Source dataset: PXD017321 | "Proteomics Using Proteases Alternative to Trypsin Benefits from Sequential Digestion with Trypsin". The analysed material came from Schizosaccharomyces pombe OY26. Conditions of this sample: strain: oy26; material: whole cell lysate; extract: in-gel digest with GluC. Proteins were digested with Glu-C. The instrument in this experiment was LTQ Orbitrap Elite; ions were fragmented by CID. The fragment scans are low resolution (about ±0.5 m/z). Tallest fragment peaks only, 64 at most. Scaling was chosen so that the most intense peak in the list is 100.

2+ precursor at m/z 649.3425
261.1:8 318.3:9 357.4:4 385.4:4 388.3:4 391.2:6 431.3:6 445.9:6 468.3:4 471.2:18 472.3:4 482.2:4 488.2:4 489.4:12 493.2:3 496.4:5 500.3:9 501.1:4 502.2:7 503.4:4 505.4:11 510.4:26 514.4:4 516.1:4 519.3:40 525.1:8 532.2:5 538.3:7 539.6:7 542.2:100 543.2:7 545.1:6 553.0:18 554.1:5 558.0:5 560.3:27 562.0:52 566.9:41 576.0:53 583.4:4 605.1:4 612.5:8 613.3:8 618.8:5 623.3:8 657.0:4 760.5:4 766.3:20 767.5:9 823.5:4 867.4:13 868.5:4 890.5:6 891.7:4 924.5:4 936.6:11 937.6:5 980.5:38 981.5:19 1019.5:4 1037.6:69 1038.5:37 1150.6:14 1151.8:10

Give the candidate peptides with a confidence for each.
- FSRFLDTLGIE, probability 98%

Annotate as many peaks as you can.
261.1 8 y2
318.3 9 y3
357.4 4 unknown
385.4 4 unknown
388.3 4 unknown
391.2 6 b3
431.3 6 y4
445.9 6 unknown
468.3 4 unknown
471.2 18 unknown
472.3 4 unknown
482.2 4 unknown
488.2 4 unknown
489.4 12 unknown
493.2 3 unknown
496.4 5 unknown
500.3 9 unknown
501.1 4 unknown
502.2 7 unknown
503.4 4 unknown
505.4 11 unknown
510.4 26 a4 or b9-H2O++
514.4 4 unknown
516.1 4 unknown
519.3 40 b9++
525.1 8 unknown
532.2 5 unknown
538.3 7 b4
539.6 7 unknown
542.2 100 unknown
543.2 7 unknown
545.1 6 unknown
553.0 18 unknown
554.1 5 unknown
558.0 5 unknown
560.3 27 unknown
562.0 52 unknown
566.9 41 y10-H2O++ or b10-H2O++
576.0 53 y10++ or b10++
583.4 4 unknown
605.1 4 unknown
612.5 8 unknown
613.3 8 unknown
618.8 5 unknown
623.3 8 unknown
657.0 4 unknown
760.5 4 y7
766.3 20 b6
767.5 9 b6 isotope
823.5 4 unknown
867.4 13 b7
868.5 4 b7 isotope
890.5 6 unknown
891.7 4 unknown
924.5 4 unknown
936.6 11 unknown
937.6 5 unknown
980.5 38 b8
981.5 19 b8 isotope
1019.5 4 b9-H2O
1037.6 69 b9
1038.5 37 b9 isotope
1150.6 14 y10 or b10
1151.8 10 unknown

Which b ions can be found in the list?
b3, b4, b6, b7, b8 and b9.

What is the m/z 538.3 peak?
m/z 538.3 = b4; the first 4 residues (FSRF), charge 1+.